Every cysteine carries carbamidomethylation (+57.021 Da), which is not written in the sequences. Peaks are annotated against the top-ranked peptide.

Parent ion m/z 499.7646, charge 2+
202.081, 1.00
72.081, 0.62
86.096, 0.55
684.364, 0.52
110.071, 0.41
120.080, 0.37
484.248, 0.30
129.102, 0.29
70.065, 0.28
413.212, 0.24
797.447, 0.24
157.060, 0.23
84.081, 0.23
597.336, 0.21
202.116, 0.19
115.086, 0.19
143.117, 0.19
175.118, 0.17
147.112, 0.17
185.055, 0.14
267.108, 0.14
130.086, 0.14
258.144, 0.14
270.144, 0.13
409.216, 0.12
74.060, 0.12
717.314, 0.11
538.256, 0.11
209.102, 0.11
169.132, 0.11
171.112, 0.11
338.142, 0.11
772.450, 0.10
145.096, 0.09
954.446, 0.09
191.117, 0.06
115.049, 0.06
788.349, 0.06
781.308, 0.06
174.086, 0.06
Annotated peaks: {"147.112": "y1", "413.212": "y3", "484.248": "y4", "597.336": "y5", "684.364": "y6", "797.447": "y7", "202.081": "b2", "129.102": "y1-H2O", "130.086": "y1-NH3", "258.144": "y2-H2O", "185.055": "b2-NH3", "174.086": "a2", "209.102": "int AH", "267.108": "int HE", "338.142": "int AHE", "409.216": "int SIAH", "84.081": "K-NH3 immonium", "86.096": "L/I immonium", "110.071": "H immonium"}
First choice: SNLSIAHEK
Probability: 99%
Close rivals: none
Mods: none
Molecular formula: C42H71N13O15
Calculated mass: 997.5193 Da
Precursor error: -4.6 ppm
Matched intensity: 60%
Bonds covered: 6 of 8
Protein: 2',3'-cyclic-nucleotide 3'-phosphodiesterase (MEDL_29710, A0A8S3SBX9)
Position in protein: 140-148
Taxon: Mytilus edulis
Stretches of unproven order: S1-N2, H7-E8

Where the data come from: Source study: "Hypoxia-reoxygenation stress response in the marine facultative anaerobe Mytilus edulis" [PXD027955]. The sample was taken from Mytilus edulis. Sample details: material: digestive gland mitochondria; extract: phosphoprotein enrichment; treatment: hypoxia-reoxygenation (10 min anoxia, 15 min reoxygenation). The proteins were cleaved with trypsin. The peptides were measured on Q Exactive.